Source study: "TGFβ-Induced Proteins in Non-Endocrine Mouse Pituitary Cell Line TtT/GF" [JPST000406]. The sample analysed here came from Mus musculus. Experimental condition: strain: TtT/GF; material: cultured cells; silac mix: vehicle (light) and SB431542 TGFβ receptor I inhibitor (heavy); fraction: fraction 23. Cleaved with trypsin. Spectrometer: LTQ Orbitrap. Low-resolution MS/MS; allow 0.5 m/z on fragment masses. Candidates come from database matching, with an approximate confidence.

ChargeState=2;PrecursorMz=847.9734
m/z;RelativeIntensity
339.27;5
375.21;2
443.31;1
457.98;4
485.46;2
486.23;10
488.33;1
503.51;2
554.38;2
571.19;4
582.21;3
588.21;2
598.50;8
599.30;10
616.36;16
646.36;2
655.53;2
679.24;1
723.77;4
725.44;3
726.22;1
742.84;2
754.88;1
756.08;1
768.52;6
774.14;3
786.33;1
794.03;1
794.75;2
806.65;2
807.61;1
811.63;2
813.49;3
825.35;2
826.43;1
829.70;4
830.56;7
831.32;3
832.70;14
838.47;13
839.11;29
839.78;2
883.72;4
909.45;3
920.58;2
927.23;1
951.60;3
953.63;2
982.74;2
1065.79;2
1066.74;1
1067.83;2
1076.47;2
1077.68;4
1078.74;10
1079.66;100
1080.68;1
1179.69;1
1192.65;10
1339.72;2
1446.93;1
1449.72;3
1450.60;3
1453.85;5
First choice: QLNFIPVDLGSLSSAK[Label:13C(6)]
How sure: 99%
Elemental formula: C70[13C]6H125N19O24; Calculated monoisotopic mass: 1693.9346 Da; Error: -1.4 ppm; Matched intensity: 57%; Source protein: Metalloreductase STEAP2 (Steap2, Q8BWB6); Residues: 183-198; Species: Mus musculus
Peak annotations: 1079.66 = y11+, 839.11 = p-H2O++, 616.36 = b5+, 1192.65 = y12+, 599.30 = b5-NH3+, 486.23 = b4-NH3+, 598.50 = y6+, 768.52 = y8+, 339.27 = b3-NH3+, 909.45 = b8-H2O+, 655.53 = y7+, 1339.72 = y13+